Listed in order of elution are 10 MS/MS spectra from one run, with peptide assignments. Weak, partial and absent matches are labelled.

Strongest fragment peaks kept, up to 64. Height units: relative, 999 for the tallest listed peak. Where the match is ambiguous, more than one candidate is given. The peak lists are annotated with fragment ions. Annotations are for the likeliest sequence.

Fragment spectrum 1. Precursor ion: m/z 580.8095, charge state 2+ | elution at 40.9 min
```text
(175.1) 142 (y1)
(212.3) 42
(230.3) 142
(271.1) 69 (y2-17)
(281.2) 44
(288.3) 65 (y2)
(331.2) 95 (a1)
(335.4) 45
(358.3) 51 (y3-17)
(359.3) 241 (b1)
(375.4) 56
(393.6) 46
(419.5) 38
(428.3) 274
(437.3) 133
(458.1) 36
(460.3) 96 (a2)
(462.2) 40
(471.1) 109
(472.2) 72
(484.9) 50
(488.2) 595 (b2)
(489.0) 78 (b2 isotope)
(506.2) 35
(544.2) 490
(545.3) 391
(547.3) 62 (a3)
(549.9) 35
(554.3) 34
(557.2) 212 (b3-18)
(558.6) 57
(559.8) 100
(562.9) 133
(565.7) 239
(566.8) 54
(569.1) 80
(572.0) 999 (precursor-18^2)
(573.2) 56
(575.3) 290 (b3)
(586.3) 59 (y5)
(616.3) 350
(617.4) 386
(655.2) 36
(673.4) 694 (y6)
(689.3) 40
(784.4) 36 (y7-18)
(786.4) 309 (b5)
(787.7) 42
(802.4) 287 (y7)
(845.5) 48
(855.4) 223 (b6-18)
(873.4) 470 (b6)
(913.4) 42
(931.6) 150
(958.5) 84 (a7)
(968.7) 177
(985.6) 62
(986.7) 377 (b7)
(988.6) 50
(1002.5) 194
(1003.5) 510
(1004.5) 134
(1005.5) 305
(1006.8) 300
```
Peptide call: (+229.16)-EESPNSIR (strong)

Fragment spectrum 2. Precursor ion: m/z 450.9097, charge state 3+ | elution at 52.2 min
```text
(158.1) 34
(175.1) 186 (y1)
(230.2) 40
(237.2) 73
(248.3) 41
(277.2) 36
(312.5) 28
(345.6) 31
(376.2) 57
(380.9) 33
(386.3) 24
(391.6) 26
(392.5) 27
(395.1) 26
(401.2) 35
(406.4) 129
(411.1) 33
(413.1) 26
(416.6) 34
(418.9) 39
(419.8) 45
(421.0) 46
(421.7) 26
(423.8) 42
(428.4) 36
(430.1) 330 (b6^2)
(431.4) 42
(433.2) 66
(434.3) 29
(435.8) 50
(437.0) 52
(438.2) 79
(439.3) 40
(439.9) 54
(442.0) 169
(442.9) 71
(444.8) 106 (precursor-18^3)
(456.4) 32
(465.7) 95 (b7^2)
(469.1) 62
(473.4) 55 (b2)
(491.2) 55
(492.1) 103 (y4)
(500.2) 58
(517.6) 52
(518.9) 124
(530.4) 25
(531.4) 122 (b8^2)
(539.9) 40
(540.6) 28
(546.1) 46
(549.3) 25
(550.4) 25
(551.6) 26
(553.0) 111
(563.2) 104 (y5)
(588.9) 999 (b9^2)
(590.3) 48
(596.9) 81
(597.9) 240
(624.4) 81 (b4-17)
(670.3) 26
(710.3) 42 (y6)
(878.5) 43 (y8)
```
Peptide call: (+229.16)-SRPAFAAMDR (very strong)

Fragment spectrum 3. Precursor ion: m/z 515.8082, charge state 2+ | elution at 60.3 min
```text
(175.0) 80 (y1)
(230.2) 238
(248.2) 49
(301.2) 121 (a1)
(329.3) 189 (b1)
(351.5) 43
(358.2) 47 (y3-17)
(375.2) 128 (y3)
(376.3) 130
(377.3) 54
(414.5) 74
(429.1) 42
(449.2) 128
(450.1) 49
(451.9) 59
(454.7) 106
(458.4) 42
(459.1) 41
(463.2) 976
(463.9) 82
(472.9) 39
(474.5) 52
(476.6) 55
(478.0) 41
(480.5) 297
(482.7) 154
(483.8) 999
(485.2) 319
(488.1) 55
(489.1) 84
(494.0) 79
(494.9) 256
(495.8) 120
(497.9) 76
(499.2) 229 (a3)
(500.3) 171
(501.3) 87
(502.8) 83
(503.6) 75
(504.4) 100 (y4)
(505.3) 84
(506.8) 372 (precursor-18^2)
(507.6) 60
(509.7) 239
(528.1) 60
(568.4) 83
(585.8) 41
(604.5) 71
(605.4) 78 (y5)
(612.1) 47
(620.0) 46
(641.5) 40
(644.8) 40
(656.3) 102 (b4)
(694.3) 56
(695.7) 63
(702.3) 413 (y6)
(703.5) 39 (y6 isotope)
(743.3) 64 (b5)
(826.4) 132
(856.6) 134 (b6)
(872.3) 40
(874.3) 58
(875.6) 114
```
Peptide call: (+229.16)-VPTESIR (strong)

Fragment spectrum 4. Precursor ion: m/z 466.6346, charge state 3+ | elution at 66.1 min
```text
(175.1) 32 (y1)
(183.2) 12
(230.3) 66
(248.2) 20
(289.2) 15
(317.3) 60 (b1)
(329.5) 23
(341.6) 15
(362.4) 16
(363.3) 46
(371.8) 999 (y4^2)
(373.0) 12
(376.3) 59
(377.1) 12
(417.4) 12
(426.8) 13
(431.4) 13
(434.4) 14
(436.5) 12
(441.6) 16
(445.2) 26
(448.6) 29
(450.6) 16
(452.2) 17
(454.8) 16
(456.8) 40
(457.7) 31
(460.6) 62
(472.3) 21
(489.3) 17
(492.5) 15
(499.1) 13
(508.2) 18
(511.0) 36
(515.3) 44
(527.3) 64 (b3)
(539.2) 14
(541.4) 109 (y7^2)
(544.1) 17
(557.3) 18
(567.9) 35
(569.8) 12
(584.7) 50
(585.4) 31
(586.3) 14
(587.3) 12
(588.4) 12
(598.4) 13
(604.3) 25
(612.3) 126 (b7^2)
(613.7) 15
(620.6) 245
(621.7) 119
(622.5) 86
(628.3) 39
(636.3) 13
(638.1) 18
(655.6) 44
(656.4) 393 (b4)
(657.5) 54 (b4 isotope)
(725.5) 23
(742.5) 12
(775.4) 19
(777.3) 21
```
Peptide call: (+229.16)-SPLEPIK(+229.16)R (strong)

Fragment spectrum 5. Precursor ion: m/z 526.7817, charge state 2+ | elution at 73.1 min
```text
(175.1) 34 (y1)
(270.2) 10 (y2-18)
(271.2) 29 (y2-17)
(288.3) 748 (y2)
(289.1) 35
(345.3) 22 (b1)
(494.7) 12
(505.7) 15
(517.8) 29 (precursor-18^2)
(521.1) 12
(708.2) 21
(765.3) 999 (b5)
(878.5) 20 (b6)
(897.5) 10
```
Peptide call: (+229.16)-DGFTDLR (moderate)

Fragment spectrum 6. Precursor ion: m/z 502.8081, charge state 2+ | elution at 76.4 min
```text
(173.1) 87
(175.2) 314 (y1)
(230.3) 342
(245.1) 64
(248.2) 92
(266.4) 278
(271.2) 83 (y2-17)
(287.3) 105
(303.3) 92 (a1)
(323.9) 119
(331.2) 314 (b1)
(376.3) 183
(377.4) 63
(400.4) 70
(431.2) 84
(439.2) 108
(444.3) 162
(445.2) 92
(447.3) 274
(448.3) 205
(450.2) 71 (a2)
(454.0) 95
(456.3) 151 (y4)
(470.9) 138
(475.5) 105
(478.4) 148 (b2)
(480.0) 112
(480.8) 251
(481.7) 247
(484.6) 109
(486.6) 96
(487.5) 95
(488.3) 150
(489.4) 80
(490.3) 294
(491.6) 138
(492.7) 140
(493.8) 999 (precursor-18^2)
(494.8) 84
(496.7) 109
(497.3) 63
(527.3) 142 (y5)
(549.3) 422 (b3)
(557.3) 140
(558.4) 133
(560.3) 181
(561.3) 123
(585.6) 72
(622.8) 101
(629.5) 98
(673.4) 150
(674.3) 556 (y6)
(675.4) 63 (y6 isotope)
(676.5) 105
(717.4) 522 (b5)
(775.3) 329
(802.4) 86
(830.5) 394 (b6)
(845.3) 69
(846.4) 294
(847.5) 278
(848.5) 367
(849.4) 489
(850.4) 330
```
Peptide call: (+229.16)-TFAPALR (moderate)

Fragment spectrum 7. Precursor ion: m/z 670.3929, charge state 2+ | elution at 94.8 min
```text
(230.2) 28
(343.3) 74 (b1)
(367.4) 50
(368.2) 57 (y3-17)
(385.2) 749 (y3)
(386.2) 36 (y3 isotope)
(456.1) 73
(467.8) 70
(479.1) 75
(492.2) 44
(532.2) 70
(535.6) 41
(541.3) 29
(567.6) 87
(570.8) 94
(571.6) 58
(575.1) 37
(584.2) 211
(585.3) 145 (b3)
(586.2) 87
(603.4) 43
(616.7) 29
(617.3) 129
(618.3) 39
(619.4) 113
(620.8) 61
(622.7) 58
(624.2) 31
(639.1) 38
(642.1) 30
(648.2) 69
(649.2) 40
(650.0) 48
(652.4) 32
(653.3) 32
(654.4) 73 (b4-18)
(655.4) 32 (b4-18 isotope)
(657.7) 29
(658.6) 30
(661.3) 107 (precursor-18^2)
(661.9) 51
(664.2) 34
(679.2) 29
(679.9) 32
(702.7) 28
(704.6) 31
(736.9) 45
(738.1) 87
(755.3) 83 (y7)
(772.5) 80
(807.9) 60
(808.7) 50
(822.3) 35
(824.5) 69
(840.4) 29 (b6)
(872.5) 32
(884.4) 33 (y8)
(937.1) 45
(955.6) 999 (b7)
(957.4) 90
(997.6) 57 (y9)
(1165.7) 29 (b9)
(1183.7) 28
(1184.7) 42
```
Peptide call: (+229.16)-LIESPADPIR (strong)

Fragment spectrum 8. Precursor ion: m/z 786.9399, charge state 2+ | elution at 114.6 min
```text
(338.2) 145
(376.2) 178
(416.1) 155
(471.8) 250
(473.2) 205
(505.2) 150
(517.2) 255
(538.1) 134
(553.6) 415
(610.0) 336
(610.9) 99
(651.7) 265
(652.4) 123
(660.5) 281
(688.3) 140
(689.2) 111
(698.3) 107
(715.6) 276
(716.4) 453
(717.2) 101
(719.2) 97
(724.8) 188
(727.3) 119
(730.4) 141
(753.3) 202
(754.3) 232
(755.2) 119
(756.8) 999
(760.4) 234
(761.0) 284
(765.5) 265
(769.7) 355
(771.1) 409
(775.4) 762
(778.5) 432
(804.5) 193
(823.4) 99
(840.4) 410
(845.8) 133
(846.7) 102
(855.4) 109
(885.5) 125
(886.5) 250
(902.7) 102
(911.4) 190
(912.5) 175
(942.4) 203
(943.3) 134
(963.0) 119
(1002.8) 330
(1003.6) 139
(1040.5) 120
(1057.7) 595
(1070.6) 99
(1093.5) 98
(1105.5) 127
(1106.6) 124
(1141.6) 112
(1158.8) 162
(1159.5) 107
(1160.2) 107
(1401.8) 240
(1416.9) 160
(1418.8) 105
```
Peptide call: no confident match

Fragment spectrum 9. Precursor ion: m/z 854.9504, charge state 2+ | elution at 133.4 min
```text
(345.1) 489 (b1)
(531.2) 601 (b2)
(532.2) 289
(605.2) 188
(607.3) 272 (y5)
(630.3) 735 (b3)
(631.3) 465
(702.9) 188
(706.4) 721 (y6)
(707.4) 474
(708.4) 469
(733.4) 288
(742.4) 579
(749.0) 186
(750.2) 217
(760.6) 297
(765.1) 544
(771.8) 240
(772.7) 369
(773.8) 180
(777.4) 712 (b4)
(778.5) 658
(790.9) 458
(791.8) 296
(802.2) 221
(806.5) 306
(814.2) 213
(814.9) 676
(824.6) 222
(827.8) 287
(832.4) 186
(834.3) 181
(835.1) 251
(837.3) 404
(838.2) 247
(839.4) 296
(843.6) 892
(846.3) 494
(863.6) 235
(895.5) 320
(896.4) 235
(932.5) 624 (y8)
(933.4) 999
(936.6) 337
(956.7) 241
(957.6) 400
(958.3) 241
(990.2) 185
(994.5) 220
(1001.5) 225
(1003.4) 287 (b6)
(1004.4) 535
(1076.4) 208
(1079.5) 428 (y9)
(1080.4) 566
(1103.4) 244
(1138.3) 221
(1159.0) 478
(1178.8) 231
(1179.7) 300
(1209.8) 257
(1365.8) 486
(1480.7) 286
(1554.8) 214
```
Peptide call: (+229.16)-DWVFPEVPYATR (strong)

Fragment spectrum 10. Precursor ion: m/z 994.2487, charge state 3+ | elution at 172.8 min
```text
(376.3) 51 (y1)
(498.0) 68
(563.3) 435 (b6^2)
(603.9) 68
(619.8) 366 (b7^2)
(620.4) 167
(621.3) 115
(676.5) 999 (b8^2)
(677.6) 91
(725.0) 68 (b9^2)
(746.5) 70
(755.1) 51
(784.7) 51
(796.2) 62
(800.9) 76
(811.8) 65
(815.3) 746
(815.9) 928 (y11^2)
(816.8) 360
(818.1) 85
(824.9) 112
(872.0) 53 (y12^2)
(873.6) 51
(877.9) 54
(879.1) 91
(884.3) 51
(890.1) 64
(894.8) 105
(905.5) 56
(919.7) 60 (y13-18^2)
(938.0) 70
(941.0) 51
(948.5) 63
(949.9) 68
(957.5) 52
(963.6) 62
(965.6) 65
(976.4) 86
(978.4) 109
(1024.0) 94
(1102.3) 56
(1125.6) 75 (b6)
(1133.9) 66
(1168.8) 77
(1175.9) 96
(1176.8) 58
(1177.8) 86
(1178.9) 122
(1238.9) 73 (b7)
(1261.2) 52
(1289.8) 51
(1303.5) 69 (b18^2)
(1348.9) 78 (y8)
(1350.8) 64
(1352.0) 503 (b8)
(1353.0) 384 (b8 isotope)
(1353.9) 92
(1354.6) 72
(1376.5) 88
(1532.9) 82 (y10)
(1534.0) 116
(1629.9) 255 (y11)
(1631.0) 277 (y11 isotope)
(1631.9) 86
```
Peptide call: (+229.16)-K(+229.16)VNPLDLLPPSPFNLEWWK(+229.16) (strong)

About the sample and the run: The sample analysed here came from Paratrimastix pyriformis. Experimental condition: material: cells; tmt channels: differential centrifugation subcellular fractions (LOPIT). The proteins were cleaved with trypsin. Spectra were acquired by CID fragmentation; the instrument was Orbitrap Fusion. Expect fragment mass errors of up to 0.5 m/z.